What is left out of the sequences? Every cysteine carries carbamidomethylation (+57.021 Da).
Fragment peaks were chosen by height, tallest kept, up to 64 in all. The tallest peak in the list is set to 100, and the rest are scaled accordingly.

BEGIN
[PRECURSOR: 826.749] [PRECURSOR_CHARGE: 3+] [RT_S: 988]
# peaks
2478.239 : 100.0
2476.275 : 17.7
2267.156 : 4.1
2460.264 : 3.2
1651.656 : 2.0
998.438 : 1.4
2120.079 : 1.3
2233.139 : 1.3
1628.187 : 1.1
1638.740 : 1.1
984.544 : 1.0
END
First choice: MNLDDKSLFLDAMEDVQPLKR [tentative]
Peak identities:
* 2478.239 = p
* 2120.079 = y(18)
* 2233.139 = y(19)
* 984.544 = y(8)

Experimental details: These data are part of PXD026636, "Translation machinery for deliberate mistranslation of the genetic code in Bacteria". The analysed material came from Escherichia coli. The sample: material: affinity-purified GFP-mCherry reporter protein; extract: trypsin and chymotrypsin digest. Peptides were produced with trypsin as the protease. The instrument in this experiment was timsTOF Pro.